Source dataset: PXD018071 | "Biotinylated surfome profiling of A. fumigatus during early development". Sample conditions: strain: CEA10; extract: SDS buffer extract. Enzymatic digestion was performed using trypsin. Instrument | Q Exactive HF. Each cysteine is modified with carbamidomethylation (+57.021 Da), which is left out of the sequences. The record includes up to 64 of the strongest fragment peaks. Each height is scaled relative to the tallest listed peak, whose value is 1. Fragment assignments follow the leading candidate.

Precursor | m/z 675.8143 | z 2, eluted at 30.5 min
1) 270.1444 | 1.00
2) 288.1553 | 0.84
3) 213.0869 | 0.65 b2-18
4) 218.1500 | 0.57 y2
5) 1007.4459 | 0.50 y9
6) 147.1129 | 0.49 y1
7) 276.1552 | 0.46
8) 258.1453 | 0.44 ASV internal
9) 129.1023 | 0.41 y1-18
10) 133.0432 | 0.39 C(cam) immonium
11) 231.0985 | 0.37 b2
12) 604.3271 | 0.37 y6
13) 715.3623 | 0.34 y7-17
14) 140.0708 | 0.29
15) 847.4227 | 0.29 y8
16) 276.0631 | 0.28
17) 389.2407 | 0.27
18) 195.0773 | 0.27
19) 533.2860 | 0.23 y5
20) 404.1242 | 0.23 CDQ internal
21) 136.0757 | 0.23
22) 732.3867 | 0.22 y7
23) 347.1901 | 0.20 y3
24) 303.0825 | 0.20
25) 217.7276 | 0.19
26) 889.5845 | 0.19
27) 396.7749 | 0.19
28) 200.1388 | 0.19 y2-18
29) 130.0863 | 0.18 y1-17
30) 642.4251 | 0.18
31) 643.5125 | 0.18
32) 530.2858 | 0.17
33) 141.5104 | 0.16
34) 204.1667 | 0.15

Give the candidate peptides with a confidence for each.
ETICDQASVEAK (almost certain, 99%)

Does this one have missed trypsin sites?
No, none.

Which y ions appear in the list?
y1, y2, y3, y5, y6, y7, y8 and y9.